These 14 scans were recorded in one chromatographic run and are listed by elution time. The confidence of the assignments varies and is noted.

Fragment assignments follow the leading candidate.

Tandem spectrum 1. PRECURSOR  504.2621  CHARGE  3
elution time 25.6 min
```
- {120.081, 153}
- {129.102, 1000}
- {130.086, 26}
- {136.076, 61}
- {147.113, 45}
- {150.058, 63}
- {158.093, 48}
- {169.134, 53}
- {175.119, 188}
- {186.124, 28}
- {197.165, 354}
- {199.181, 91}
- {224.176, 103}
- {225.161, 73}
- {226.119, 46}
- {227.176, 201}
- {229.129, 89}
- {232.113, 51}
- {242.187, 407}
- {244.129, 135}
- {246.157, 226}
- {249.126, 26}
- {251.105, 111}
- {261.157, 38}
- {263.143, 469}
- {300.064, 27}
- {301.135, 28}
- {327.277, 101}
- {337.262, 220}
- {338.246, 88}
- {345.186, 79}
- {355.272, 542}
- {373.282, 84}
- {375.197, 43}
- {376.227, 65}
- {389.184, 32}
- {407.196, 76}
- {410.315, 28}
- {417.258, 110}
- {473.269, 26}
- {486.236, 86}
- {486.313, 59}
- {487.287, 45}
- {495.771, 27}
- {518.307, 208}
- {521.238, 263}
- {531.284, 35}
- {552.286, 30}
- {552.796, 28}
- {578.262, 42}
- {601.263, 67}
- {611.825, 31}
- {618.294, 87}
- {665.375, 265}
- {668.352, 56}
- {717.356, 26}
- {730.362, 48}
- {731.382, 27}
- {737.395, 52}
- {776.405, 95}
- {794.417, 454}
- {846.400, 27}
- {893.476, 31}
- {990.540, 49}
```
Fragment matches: 175.119 = y1+, 417.258 = y3+, 518.307 = y4+, 665.375 = y5+, 794.417 = y6+, 893.476 = y7+, 990.540 = y8+, 495.771 = y8++, 552.796 = y9++, 407.196 = b3+, 521.238 = b4+, 618.294 = b5+, 717.356 = b6+, 846.400 = b7+, 158.093 = y1-NH3+, 776.405 = y6-H2O+, 389.184 = b3-H2O+, 601.263 = b5-NH3+, 301.135 = b5-NH3++, 251.105 = a2+, 120.081 = Imm-F, 136.076 = Imm-Y
Rank 1: DYKNPVEFTGK[+57.0215]R (prob. 70%); alternatively anything else (prob. 30%)

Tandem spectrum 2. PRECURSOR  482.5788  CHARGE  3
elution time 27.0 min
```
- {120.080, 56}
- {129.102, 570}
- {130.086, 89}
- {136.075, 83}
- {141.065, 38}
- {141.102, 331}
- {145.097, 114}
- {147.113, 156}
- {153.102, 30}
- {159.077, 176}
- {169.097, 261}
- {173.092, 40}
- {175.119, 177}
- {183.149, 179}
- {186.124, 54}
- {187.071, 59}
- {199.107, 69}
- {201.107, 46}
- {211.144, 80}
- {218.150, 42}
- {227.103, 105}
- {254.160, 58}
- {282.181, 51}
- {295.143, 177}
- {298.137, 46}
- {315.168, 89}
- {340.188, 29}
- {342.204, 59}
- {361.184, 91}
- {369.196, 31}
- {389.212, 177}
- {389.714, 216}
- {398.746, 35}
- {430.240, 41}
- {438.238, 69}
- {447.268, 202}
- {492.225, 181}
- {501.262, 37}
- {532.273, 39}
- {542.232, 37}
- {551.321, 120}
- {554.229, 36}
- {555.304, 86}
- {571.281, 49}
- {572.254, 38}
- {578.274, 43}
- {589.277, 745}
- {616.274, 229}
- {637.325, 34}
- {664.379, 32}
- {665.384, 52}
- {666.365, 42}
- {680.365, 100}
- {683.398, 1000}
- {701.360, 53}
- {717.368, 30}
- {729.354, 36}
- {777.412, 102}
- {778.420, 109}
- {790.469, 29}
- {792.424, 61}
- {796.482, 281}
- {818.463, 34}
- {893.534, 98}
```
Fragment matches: 175.119 = y1+, 361.184 = y3+, 492.225 = y4+, 589.277 = y5+, 295.143 = y5++, 717.368 = y6+, 315.168 = b2+, 616.274 = b4+, 729.354 = b5+, 572.254 = y5-NH3+, 298.137 = b2-NH3+, 701.360 = a5+
Rank 1: K[+57.0215]EWDLKPMADR (prob. 70%); alternatively anything else (prob. 30%)

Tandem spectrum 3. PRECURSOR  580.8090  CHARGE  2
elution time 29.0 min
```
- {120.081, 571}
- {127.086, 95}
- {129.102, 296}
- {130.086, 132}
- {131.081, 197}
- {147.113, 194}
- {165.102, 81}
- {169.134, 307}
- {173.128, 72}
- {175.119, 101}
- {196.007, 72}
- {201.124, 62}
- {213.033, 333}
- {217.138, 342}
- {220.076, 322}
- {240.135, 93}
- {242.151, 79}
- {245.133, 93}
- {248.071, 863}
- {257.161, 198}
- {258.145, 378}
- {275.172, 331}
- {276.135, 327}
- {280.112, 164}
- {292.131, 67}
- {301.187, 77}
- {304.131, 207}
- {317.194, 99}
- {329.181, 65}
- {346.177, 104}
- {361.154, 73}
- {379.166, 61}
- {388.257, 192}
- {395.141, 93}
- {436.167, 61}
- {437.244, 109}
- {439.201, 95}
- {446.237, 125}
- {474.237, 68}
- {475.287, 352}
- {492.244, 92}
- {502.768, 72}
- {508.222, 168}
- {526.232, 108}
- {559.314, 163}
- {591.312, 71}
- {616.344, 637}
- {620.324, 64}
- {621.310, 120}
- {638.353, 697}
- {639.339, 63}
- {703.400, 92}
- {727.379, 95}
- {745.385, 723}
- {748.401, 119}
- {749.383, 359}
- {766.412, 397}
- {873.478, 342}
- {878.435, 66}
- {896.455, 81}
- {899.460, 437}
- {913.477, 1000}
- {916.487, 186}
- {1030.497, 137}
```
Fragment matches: 175.119 = y1+, 317.194 = y3+, 446.237 = y4+, 616.344 = y6+, 745.385 = y7+, 916.487 = y8+, 245.133 = b2+, 727.379 = y7-H2O+, 899.460 = y8-NH3+, 1030.497 = y9-NH3+, 217.138 = a2+
Rank 1: LMK[+43.0058]EGLEAAR (prob. 90%)
Modifications: carbamylation on K3 | Theoretical neutral mass: 1159.6019 Da

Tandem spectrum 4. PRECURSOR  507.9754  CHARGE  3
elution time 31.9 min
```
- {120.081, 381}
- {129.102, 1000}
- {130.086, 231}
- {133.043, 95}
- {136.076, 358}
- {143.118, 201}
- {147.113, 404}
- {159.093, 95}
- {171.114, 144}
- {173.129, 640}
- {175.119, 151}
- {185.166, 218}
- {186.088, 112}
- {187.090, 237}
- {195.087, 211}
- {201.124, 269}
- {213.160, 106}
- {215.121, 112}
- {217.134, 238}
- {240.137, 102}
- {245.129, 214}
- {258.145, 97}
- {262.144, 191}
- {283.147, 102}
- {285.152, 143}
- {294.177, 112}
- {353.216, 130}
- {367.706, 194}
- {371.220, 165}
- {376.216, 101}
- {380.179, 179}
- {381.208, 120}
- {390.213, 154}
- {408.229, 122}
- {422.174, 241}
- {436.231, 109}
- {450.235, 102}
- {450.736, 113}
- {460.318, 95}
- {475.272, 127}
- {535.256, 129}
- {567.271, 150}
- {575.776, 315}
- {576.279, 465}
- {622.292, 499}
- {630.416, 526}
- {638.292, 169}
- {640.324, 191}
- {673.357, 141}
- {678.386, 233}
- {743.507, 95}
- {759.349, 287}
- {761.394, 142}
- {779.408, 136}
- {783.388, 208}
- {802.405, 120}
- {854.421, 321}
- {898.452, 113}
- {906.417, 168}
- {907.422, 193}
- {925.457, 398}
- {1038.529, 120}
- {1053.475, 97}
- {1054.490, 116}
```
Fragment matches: 147.113 = y1+, 460.318 = y4+, 630.416 = y6+, 743.507 = y7+, 195.087 = b2+, 779.408 = b7+, 390.213 = b7++, 475.272 = b9++, 129.102 = y1-H2O+, 130.086 = y1-NH3+, 761.394 = b7-H2O+, 381.208 = b7-H2O++
Rank 1: GHLK[+57.0215]ANTIGISLIK (prob. 35%); alternatively anything else (prob. 65%)

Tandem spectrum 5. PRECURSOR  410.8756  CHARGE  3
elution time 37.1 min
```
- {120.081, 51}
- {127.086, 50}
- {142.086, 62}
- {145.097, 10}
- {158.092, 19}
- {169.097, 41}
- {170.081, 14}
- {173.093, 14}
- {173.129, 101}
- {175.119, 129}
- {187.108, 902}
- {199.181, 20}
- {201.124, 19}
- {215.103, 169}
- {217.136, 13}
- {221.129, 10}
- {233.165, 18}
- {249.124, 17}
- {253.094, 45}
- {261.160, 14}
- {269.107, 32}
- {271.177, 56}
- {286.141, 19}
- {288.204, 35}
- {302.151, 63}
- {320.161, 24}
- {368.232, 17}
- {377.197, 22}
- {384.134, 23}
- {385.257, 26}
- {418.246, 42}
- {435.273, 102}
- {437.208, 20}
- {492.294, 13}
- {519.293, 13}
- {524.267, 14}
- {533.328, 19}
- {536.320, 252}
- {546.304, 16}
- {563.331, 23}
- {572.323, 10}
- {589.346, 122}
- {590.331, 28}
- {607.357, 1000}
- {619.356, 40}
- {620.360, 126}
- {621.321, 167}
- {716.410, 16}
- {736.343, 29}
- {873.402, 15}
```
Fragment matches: 175.119 = y1+, 377.197 = y3+, 524.267 = y4+, 621.321 = y5+, 736.343 = y6+, 873.402 = y7+, 437.208 = y7++, 158.092 = y1-NH3+, 199.181 = a2+, 120.081 = Imm-F
Rank 1: IIMHDPFAMR (prob. 90%)
Modifications: none | Theoretical neutral mass: 1229.6049 Da

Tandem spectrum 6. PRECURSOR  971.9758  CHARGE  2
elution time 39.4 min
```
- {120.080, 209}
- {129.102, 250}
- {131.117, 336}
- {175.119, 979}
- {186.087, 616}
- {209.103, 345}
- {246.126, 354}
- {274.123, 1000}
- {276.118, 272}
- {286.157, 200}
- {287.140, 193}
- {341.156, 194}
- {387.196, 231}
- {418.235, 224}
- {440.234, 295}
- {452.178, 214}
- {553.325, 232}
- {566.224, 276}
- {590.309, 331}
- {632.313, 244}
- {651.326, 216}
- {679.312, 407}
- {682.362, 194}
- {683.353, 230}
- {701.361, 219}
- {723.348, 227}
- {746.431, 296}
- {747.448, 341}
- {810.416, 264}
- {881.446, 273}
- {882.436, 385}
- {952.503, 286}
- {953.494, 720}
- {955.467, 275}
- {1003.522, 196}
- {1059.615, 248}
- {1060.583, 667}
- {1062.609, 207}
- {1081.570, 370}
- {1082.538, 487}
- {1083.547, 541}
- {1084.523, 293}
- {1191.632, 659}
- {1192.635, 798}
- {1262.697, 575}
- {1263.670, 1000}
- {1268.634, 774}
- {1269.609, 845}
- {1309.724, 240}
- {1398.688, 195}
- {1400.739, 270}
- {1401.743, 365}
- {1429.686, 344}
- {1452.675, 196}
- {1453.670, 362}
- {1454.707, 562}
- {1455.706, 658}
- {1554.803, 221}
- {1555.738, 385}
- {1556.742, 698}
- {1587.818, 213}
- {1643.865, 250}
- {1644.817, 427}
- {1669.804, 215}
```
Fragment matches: 175.119 = y1+, 440.234 = y3+, 553.325 = y4+, 682.362 = y5+, 882.436 = y7+, 953.494 = y8+, 1082.538 = y9+, 1453.670 = y12+, 274.123 = b2+, 246.126 = a2+, 1083.547 = y9+ M+1
Rank 1: LC[+57.0215]LTGQWEAAQ[+0.9840]ELQHR via the M+2 peak (prob. 80%); alternatively anything else (prob. 20%)

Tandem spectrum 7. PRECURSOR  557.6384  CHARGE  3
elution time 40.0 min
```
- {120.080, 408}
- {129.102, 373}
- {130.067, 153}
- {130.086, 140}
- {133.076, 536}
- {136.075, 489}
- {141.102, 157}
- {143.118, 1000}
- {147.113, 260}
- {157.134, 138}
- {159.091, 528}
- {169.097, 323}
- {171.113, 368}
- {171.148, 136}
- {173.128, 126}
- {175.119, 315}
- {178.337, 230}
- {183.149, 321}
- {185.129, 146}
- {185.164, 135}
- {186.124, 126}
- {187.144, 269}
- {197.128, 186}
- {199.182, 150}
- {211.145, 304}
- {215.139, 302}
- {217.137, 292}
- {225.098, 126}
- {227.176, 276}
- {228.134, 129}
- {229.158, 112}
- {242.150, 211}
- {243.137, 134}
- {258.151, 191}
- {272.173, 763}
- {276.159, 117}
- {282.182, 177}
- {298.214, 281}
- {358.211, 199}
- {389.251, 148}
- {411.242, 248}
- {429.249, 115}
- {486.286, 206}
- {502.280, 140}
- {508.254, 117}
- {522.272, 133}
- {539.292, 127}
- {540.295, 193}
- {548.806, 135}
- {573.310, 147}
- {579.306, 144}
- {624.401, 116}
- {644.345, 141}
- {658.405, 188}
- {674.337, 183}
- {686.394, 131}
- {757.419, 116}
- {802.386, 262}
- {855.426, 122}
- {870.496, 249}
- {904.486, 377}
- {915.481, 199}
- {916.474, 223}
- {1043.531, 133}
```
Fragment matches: 147.113 = y1+, 674.337 = y6+, 802.386 = y7+, 915.481 = y8+, 1043.531 = y9+, 522.272 = y9++, 171.113 = b2+, 129.102 = y1-H2O+, 130.086 = y1-NH3+, 143.118 = a2+
Rank 1: GIELTLQIQSHMATK via the M+1 peak (prob. 85%); alternatively anything else (prob. 15%)
Modifications: none | Theoretical neutral mass: 1668.8869 Da

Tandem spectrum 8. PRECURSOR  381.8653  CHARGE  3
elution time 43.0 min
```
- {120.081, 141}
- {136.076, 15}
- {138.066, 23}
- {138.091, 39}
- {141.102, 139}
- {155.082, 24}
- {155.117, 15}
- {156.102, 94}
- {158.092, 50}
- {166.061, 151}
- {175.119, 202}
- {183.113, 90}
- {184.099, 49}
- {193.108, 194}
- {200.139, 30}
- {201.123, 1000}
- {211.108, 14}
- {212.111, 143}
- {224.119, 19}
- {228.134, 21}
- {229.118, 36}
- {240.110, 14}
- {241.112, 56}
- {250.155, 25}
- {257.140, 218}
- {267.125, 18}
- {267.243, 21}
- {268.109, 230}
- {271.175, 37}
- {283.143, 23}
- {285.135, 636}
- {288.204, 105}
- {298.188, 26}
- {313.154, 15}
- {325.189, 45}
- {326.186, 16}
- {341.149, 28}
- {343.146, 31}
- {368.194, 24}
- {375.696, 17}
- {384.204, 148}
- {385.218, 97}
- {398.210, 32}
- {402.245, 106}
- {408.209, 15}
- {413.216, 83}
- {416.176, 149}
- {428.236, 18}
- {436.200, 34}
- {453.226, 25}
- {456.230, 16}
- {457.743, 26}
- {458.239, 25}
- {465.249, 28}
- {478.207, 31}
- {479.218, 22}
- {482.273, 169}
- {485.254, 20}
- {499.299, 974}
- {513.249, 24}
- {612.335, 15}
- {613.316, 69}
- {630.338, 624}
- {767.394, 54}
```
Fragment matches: 175.119 = y1+, 288.204 = y2+, 402.245 = y3+, 499.299 = y4+, 250.155 = y4++, 630.338 = y5+, 767.394 = y6+, 384.204 = y6++, 457.743 = y7++, 229.118 = b2+, 513.249 = b4+, 158.092 = y1-NH3+, 271.175 = y2-NH3+, 385.218 = y3-NH3+, 482.273 = y4-NH3+, 613.316 = y5-NH3+, 375.696 = y6-NH3++, 211.108 = b2-H2O+, 201.123 = a2+, 485.254 = a4+, 200.139 = NL-CO internal, 228.134 = NL internal, 257.140 = FH-CO internal, 285.135 = FH internal, 325.189 = PNL internal, 343.146 = MPN internal, 416.176 = FHM internal, 456.230 = MPNL internal, 120.081 = Imm-F
Rank 1: DLFHMPNLR via the M+1 peak (prob. 99%)
Modifications: none | Theoretical neutral mass: 1141.5702 Da

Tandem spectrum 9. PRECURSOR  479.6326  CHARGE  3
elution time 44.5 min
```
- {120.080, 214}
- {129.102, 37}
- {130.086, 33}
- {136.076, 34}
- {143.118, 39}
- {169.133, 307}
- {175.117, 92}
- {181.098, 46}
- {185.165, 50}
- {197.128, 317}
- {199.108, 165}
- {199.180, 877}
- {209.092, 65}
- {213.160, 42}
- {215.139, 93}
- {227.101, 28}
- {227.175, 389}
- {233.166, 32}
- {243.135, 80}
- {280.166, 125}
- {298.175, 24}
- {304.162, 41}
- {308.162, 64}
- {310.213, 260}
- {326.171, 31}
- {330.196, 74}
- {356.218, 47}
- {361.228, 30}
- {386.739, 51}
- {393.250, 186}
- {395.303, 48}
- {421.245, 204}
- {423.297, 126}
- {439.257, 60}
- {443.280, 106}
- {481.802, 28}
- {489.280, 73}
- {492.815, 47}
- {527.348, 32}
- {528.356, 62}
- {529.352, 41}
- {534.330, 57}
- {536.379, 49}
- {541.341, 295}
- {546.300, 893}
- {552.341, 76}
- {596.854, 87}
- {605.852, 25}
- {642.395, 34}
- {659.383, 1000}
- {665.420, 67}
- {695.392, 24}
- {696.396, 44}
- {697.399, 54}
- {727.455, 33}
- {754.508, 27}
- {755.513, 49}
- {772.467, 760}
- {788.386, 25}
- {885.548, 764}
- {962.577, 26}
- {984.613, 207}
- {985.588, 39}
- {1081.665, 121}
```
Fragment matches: 175.117 = y1+, 304.162 = y2+, 489.280 = y3+, 546.300 = y4+, 659.383 = y5+, 330.196 = y5++, 772.467 = y6+, 386.739 = y6++, 885.548 = y7+, 443.280 = y7++, 984.613 = y8+, 492.815 = y8++, 1081.665 = y9+, 541.341 = y9++, 361.228 = y9+++, 227.175 = b2+, 356.218 = b3+, 552.341 = b5+, 665.420 = b6+, 596.854 = y10-H2O++, 534.330 = b5-H2O+, 199.180 = a2+, 169.133 = PV-CO internal, 185.165 = VL-CO internal, 197.128 = PV internal, 199.108 = EP-CO internal, 209.092 = EP-H2O internal, 213.160 = VL internal, 215.139 = LE-CO internal, 227.101 = EP internal, 243.135 = LE internal, 308.162 = EPV-H2O internal, 310.213 = PVL internal, 326.171 = EPV internal, 423.297 = PVLL internal, 439.257 = LEPV internal, 536.379 = PVLLL internal
Rank 1: LLEPVLLLGK[+57.0215]ER (prob. 75%); alternatively anything else (prob. 25%)

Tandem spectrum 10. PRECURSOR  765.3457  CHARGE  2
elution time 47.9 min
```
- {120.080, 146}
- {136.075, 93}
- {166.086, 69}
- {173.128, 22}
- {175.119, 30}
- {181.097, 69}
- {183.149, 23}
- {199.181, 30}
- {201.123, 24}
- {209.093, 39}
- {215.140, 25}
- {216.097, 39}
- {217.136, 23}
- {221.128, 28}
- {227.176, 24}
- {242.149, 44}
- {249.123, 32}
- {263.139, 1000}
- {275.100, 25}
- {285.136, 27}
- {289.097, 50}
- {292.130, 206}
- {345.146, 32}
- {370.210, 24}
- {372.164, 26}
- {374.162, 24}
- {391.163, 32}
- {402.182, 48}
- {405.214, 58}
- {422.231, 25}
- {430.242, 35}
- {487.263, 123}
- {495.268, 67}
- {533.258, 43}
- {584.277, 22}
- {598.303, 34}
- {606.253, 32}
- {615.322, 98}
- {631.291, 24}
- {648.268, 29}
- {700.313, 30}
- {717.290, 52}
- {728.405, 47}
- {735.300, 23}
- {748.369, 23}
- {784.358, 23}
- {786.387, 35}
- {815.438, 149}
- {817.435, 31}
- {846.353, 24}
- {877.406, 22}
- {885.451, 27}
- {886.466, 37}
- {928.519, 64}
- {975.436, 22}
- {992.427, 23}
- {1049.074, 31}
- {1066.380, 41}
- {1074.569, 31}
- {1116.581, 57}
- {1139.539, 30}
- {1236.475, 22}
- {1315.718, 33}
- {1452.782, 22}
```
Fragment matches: 166.086 = y1+, 263.139 = y2+, 292.130 = b2+, 405.214 = b3+, 748.369 = b6+, 877.406 = b7+, 275.100 = b2-NH3+, 216.097 = QS internal, 242.149 = QL internal, 370.210 = QLQ internal, 391.163 = ENF internal, 120.080 = Imm-F, 136.075 = Imm-Y
Rank 1: YQLQSQENFEPF (prob. 99%)
Modifications: none | Theoretical neutral mass: 1528.6834 Da

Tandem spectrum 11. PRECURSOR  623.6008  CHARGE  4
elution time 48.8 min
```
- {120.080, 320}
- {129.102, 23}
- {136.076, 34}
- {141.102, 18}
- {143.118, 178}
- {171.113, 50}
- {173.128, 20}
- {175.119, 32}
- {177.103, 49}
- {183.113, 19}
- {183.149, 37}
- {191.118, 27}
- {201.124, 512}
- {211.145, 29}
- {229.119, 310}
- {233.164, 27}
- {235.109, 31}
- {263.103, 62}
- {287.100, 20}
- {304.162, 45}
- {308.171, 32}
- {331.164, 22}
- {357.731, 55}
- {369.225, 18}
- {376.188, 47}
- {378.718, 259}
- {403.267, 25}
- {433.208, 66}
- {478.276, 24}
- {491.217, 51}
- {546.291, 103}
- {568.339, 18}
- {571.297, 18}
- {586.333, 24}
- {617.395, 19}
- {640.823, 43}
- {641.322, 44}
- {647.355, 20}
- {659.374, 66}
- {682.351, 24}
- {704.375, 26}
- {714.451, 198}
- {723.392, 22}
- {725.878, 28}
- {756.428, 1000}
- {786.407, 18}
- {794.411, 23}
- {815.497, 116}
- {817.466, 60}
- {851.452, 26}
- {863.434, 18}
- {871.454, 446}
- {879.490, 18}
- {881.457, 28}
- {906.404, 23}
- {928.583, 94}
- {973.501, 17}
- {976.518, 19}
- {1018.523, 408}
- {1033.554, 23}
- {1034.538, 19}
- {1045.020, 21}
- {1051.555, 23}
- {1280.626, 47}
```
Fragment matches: 403.267 = y3+, 617.395 = y5+, 714.451 = y6+, 357.731 = y6++, 815.497 = y7+, 928.583 = y8+, 171.113 = b2+, 478.276 = b5+, 704.375 = b7+, 817.466 = b8+, 1051.555 = b10+, 725.878 = b14++, 129.102 = y1-H2O+, 201.124 = y2-NH3+, 1033.554 = b10-H2O+, 143.118 = a2+, 287.100 = DNG internal, 308.171 = AVH internal, 120.080 = Imm-F
Rank 1: GIAVHPELFSIDNGLLTPTLK[+57.0215]AK (prob. 70%); alternatively anything else (prob. 30%)

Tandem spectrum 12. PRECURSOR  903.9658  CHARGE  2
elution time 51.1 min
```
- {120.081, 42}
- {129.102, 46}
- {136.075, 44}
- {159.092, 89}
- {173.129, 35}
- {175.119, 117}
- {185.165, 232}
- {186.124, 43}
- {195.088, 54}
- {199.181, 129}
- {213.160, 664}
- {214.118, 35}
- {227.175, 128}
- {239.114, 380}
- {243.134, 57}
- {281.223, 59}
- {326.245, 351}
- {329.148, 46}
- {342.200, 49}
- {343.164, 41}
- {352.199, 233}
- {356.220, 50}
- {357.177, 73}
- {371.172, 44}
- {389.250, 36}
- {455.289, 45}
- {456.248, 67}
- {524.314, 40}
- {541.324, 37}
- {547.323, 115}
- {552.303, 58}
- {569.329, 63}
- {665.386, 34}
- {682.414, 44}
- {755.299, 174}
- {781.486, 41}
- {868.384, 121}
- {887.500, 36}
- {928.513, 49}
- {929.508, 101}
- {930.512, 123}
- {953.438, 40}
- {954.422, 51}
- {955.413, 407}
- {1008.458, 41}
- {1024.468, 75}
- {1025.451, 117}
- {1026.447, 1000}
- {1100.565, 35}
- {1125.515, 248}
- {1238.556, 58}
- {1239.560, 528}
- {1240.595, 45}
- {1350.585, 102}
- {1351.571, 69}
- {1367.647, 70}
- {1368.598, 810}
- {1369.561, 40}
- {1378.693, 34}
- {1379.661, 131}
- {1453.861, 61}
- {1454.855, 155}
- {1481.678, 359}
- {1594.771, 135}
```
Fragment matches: -
Rank 1: no reliable match

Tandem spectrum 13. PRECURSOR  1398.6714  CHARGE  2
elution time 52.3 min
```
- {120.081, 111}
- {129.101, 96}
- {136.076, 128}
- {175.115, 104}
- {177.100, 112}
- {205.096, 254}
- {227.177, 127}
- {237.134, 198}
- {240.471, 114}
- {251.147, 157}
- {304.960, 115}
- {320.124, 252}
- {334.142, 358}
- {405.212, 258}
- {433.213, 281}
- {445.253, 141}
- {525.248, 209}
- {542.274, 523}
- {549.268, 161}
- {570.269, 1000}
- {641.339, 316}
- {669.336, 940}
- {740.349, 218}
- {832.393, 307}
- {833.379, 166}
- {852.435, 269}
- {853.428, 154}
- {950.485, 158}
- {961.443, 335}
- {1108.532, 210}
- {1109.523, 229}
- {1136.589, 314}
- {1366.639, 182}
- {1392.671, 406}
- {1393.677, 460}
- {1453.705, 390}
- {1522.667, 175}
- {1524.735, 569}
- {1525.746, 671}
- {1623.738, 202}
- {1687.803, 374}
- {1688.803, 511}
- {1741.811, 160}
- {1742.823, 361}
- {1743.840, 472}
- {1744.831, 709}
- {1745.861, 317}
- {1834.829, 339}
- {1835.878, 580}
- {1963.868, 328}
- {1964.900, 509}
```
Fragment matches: 549.268 = y4+, 852.435 = y7+, 1136.589 = y10+, 1453.705 = y13+, 1524.735 = y14+, 1687.803 = y15+, 205.096 = b2+, 320.124 = b3+, 433.213 = b4+, 570.269 = b5+, 669.336 = b6+, 832.393 = b7+, 961.443 = b8+, 177.100 = a2+, 405.212 = a4+, 542.274 = a5+, 641.339 = a6+, 120.081 = Imm-F, 136.076 = Imm-Y, 1525.746 = y14+ M+1, 1688.803 = y15+ M+1
Rank 1: FGDIHVYEFYASTEGNIGFVNYPR via the M+1 peak (prob. 90%)
Modifications: none | Theoretical neutral mass: 2794.3027 Da

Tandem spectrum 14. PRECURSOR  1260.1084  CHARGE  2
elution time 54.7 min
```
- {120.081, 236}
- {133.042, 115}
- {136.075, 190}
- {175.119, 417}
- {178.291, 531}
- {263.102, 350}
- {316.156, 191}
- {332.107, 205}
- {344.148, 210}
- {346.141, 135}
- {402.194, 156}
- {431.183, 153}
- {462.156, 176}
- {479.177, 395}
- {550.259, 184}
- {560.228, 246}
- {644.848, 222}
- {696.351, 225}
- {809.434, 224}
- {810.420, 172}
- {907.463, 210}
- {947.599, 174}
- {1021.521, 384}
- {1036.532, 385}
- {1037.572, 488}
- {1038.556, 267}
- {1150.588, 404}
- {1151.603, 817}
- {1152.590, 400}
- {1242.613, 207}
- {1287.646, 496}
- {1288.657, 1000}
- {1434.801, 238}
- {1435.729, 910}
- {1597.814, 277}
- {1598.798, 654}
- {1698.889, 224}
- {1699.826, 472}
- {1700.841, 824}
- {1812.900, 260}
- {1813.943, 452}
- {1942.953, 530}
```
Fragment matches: 175.119 = y1+, 696.351 = y5+, 809.434 = y6+, 1151.603 = y10+, 1288.657 = y11+, 1435.729 = y12+, 1598.798 = y13+, 1699.826 = y14+, 1812.900 = y15+, 263.102 = b2+, 479.177 = b4+, 346.141 = b3-H2O+, 560.228 = b5-H2O+, 332.107 = DTD internal, 344.148 = DVE internal, 120.081 = Imm-F, 136.075 = Imm-Y, 1700.841 = y14+ M+1
Rank 1: FDTDVELTYFHN[+0.9840]GGILNYMIR (prob. 90%)
Modifications: deamidation on N12 | Theoretical neutral mass: 2518.1839 Da

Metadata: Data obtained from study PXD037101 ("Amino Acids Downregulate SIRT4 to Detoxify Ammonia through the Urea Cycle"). The sample under study is from Mus musculus. Sample details: material: liver; extract: carbamyl-lysine peptide immunoenrichment. The enzyme used for digestion was trypsin. These are HCD spectra acquired on Orbitrap Fusion Lumos.